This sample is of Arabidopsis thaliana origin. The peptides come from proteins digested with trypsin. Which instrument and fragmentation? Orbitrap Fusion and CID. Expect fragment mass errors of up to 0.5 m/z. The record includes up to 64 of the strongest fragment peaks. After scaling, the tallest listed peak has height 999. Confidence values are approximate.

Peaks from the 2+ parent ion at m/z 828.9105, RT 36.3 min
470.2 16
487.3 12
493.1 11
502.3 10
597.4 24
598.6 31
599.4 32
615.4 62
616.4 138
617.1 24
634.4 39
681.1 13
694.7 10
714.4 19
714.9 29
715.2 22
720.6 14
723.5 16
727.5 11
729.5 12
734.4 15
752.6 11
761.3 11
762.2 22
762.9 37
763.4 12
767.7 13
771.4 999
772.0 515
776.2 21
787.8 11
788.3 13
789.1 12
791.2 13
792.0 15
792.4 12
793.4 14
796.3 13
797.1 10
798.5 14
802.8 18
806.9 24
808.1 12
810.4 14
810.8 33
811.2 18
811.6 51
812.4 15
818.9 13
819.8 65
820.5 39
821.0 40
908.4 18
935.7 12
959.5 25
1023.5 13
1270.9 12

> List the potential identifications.
DGPTGRNPVEFSQPR (prob. 0.99)

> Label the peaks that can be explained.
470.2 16 ?
487.3 12 ?
493.1 11 ?
502.3 10 ?
597.4 24 ?
598.6 31 ?
599.4 32 ?
615.4 62 y10 2+
616.4 138 y5-H2O
617.1 24 y5-NH3
634.4 39 y5
681.1 13 ?
694.7 10 ?
714.4 19 ?
714.9 29 ?
715.2 22 ?
720.6 14 ?
723.5 16 ?
727.5 11 ?
729.5 12 ?
734.4 15 ?
752.6 11 ?
761.3 11 ?
762.2 22 ?
762.9 37 ?
763.4 12 ?
767.7 13 ?
771.4 999 y14 2+
772.0 515 ?
776.2 21 ?
787.8 11 ?
788.3 13 ?
789.1 12 ?
791.2 13 ?
792.0 15 ?
792.4 12 ?
793.4 14 ?
796.3 13 ?
797.1 10 ?
798.5 14 ?
802.8 18 ?
806.9 24 ?
808.1 12 ?
810.4 14 ?
810.8 33 ?
811.2 18 ?
811.6 51 ?
812.4 15 ?
818.9 13 ?
819.8 65 ?
820.5 39 ?
821.0 40 ?
908.4 18 ?
935.7 12 ?
959.5 25 y8
1023.5 13 ?
1270.9 12 ?